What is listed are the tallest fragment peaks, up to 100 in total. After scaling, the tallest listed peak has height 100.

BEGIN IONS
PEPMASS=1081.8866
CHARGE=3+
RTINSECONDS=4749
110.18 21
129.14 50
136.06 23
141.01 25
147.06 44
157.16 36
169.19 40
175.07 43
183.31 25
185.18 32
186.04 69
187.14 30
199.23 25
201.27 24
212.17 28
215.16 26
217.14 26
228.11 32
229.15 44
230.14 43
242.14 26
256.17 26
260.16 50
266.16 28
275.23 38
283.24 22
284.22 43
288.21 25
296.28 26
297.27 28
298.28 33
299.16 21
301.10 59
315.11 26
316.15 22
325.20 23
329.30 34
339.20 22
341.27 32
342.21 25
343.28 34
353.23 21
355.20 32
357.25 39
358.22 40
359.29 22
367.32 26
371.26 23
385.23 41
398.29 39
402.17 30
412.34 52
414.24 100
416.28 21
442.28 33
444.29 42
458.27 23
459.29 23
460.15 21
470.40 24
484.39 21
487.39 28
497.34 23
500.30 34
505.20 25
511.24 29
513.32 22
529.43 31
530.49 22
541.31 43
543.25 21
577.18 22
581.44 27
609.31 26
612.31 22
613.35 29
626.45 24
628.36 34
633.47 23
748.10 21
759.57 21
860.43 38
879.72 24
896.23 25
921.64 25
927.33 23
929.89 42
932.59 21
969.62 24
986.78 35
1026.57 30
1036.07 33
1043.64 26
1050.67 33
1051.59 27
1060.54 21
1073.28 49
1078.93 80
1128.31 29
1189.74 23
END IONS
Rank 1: ANDTGSTDVQVALLTAQINHLQGHFAEHKK - 0.99
Modified residues: none
Molecular formula: C140H223N43O46
Calculated monoisotopic mass: 3242.6432 Da
Precursor error: -1.6 ppm
Share of listed intensity explained: 20%
Bond coverage: 13 of 29
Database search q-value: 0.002
Residues the ladder does not order: A1-N2, G5-Q10, A12-L13, A16-F25
Interpreted peaks: 1078.93 (y19(2+)), 186.04 (b2), 301.10 (b3), 412.34 (y3), 129.14 (y1-H2O), 147.06 (y1), 541.31 (y4), 929.89 (y16(2+)), 275.23 (y2), 986.78 (y17(2+)), 402.17 (b4), 1128.31 (y20(2+)), 879.72 (y15(2+)), 612.31 (y5), 110.18 (H immonium)

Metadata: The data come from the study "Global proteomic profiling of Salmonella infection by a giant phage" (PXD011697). Recorded for this sample: organism: Salmonella enterica serovar Typhimurium; material: cells; medium: M9CA medium with glucose. Digestion protease: trypsin. The mass spectrometer was Orbitrap Fusion Lumos. Fragments were measured at unit resolution, so match them within 0.5 m/z.